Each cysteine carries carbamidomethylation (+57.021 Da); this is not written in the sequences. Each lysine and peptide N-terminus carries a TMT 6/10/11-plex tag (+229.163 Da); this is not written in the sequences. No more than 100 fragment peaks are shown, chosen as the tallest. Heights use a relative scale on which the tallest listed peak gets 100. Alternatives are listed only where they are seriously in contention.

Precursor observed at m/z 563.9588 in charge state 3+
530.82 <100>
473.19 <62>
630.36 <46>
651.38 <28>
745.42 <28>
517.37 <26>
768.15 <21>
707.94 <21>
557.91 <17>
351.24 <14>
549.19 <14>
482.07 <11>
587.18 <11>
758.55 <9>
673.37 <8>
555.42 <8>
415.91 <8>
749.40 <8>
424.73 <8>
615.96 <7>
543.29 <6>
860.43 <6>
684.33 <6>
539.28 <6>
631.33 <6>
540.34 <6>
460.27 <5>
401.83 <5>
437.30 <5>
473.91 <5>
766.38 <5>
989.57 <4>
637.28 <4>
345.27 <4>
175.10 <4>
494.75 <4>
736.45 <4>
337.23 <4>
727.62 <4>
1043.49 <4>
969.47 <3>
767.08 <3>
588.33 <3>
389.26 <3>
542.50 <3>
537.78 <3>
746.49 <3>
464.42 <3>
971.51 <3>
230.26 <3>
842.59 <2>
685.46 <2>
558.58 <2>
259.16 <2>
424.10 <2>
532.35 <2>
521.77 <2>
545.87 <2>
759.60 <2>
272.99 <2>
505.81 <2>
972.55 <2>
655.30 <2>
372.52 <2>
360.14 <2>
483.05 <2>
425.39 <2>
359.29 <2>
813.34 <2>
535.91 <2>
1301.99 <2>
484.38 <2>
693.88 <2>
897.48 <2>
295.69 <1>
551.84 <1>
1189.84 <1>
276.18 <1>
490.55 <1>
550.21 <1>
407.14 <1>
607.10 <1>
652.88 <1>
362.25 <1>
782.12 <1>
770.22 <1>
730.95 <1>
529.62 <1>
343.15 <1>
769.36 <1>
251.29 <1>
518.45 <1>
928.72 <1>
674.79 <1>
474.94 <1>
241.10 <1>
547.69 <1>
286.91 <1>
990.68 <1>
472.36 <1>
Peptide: DRAEEDDLGALTR, 99%
Mods: only the fixed ones; Chemical formula: C66[13C]4H117N20[15N]O27; Precursor mass error: +0.8 ppm; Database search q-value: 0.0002; Source protein: U3 small nucleolar RNA-associated protein 15 (PAPYR_1865, A0ABQ8UVH2); Location: 367-379; Precursor neutral mass: 1688.855 Da
Peak labels: 175.10 y1, 345.27 b1, 351.24 b4^2+, 389.26 y3, 415.91 b5^2+, 460.27 y4, 473.19 b6^2+ or a2, 517.37 y5, 518.45 y5 13C, 530.82 b7^2+, 555.42 b3-NH3, 557.91 precursor-H2O^3+, 587.18 b8^2+, 615.96 b9^2+, 630.36 y6, 631.33 y6 13C, 651.38 b10^2+, 673.37 y12^2+ or a4, 684.33 b4-NH3, 685.46 b4-NH3 13C, 707.94 b11^2+, 745.42 y7, 746.49 y7 13C, 749.40 b12-H2O^2+, 758.55 b12^2+, 860.43 y8, 971.51 y9-H2O, 972.55 y9-H2O 13C, 989.57 y9, 990.68 y9 13C, 1043.49 b7-NH3

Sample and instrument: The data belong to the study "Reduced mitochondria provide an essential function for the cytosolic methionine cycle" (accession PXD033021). The sample is from Paratrimastix pyriformis. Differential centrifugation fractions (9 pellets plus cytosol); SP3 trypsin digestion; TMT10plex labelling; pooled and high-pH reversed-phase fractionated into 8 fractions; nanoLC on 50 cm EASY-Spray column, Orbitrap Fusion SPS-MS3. The sample: material: cells; tmt channels: differential centrifugation subcellular fractions (LOPIT). The peptides result from digestion with trypsin. Run on Orbitrap Fusion, fragmented with CID. Low-resolution MS/MS; allow 0.5 m/z on fragment masses.